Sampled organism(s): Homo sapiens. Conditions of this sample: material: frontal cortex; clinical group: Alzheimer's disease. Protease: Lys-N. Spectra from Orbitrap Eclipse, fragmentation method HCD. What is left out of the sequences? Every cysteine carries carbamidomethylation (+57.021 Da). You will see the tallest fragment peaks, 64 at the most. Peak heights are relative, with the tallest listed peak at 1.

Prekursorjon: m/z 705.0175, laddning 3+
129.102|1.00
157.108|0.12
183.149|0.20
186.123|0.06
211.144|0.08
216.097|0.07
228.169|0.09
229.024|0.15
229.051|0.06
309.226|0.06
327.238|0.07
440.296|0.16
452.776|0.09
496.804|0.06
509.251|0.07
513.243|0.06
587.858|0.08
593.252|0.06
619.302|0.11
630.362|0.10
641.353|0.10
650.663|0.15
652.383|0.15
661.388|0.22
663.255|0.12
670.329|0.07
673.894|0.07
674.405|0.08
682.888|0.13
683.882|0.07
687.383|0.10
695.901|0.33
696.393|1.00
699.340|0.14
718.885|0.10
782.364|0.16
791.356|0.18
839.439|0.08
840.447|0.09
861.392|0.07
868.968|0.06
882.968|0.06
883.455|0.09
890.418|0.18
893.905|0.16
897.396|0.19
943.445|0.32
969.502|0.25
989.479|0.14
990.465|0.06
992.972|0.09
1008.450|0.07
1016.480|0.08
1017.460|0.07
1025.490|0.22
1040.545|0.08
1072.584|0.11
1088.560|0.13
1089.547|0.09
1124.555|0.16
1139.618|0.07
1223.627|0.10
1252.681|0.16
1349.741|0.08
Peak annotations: 619.302 (y6), 782.364 (y7 +Y), 897.396 (y8 +D), 1025.490 (y9 +K), 513.243 (y9++), 1124.555 (y10 +V), 1223.627 (y11 +V), 893.905 (y16++), 943.445 (y17++ +V), 992.972 (y18++ +V), 228.169 (b2 +KV), 327.238 (b3 +V), 791.356 (b7), 890.418 (b8 +V), 989.479 (b9 +V), 1088.560 (b10 +V), 840.447 (b15++), 1008.450 (y9-NH3), 211.144 (b2-NH3), 309.226 (b3-H2O), 699.340 (precursor-NH3+++)
Best candidate: KVVGCSCVVVKDYGKESQA (confidence 0.99)
Calculated monoisotopic mass: 2112.0344 Da | Explained intensity: 31% | Cleavages seen: 11 of 18 | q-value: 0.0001 | Source protein: Small ribosomal subunit protein eS12 (RPS12, P25398) | Protein positions: 102-120 | Precursor neutral mass: 2112.031 Da